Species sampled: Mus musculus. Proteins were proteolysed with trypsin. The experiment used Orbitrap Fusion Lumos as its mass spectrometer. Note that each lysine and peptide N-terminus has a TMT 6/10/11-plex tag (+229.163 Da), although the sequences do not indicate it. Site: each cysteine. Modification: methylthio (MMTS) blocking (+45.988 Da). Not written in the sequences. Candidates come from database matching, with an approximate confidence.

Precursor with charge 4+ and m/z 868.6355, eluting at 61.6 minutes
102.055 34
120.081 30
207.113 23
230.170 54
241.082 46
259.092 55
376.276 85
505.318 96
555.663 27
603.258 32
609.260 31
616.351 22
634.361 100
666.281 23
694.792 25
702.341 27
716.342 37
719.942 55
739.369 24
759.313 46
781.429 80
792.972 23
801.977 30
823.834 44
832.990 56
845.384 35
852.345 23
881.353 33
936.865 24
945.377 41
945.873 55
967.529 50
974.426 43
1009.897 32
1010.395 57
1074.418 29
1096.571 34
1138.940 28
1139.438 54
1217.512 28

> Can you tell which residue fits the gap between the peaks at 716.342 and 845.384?
Observed 129.042, residue mass 129.043, matched to glutamate (E).

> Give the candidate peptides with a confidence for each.
SCHLEEGGENGEEGGEEEEVEVSFEEK
Confidence: almost certain, 99%
Alternative assignments: nothing close

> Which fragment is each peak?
[(102.055, "immonium E"), (120.081, "immonium F"), (230.170, "cleaved tag"), (241.082, "internal EE-H2O"), (259.092, "internal EE"), (376.276, "y1"), (505.318, "y2"), (603.258, "b3"), (609.260, "b9(2+)"), (616.351, "y3-H2O"), (634.361, "y3"), (666.281, "b10(2+)"), (694.792, "b11(2+)"), (716.342, "b4"), (759.313, "b12(2+)"), (781.429, "y4"), (823.834, "b13(2+)"), (845.384, "b5"), (852.345, "b14(2+)"), (936.865, "b16-NH3(2+)"), (945.377, "b16(2+)"), (945.873, "b16(2+) M+1"), (967.529, "y6"), (974.426, "b6"), (1009.897, "b17(2+)"), (1010.395, "b17(2+) M+1"), (1074.418, "b18(2+)"), (1096.571, "y7"), (1138.940, "b19(2+)"), (1139.438, "b19(2+) M+1"), (1217.512, "b9")]

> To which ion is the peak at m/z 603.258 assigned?
The ion b3 gives the peak at m/z 603.258; it corresponds to the first 3 residues (SCH), charge 1+.

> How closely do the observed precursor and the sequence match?
By calculation the m/z is 868.6328, which means an error of +3.2 ppm.